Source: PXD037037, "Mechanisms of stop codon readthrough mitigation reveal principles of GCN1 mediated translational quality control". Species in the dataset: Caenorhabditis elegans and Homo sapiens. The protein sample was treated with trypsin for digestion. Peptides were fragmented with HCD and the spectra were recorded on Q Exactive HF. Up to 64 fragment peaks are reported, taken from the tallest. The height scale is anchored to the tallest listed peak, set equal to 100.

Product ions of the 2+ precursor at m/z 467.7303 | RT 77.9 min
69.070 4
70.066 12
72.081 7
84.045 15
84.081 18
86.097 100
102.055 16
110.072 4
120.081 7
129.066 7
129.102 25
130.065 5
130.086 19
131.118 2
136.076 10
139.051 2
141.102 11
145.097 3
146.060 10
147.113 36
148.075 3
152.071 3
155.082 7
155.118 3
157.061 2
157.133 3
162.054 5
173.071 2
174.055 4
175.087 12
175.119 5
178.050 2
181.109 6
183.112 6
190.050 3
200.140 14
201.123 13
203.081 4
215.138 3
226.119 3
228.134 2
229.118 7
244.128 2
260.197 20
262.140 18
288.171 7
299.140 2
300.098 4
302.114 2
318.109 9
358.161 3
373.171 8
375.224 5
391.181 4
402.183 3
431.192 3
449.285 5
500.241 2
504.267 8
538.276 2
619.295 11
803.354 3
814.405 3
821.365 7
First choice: IW(+15.99)DLEDK, 0.80 / LW(+15.99)DLEDK, 0.10
Precursor neutral mass: 933.446 Da
Fragment ions (best match):
84.045 immonium E-H2O
84.081 immonium K-NH3
86.097 immonium L/I
102.055 immonium E
129.102 y1-H2O
130.086 y1-NH3
147.113 y1
201.123 int(DL-CO)
229.118 int(DL)
244.128 y2-H2O
262.140 y2
288.171 a2
318.109 int(W(+15.99)D)
358.161 int(DLE)
373.171 y3-H2O
391.181 y3
402.183 y6-H2O²⁺
431.192 b3
504.267 y4
619.295 y5
803.354 y6-H2O
821.365 y6